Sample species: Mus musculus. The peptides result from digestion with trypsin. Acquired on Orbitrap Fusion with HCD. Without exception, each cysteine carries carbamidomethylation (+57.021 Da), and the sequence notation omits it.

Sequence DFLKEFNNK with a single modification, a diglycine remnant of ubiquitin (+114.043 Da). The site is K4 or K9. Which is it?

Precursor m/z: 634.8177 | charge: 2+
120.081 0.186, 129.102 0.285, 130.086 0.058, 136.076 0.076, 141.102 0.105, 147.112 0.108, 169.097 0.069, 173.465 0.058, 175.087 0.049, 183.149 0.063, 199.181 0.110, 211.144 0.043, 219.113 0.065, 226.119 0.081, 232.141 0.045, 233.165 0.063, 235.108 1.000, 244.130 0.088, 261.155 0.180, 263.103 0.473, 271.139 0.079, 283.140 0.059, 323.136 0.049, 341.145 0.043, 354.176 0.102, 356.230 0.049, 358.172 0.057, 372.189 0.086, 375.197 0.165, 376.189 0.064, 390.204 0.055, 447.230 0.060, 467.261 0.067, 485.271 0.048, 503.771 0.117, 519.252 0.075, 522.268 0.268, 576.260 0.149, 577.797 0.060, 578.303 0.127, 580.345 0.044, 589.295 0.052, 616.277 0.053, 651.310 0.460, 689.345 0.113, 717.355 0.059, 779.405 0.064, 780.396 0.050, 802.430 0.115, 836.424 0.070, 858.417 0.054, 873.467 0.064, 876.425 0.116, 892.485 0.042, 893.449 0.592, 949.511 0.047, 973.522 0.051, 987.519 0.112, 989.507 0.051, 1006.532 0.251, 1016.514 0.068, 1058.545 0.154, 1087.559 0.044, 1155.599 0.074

What is seen for y1 at 147.112, y4 at 522.268 and y5 at 651.310 fits K4 and does not fit K9. The residue carrying it is K4: DFLK[GG]EFNNK.

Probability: 0.99
Annotation: 120.081 F immonium | 129.102 y1-H2O | 130.086 y1-NH3 | 147.112 y1 | 235.108 a2 | 244.130 y2-NH3 | 261.155 y2 | 263.103 b2 | 354.176 K[GG]E-H2O internal | 356.230 LK[GG] internal | 358.172 b3-H2O | 372.189 K[GG]E internal | 375.197 y3 | 376.189 b3 | 447.230 y6^2 | 467.261 LK[GG]E-H2O internal | 485.271 LK[GG]E internal | 503.771 y7^2 | 522.268 y4 | 651.310 y5 | 876.425 b6-H2O | 893.449 y6 | 989.507 y7-NH3 | 1006.532 y7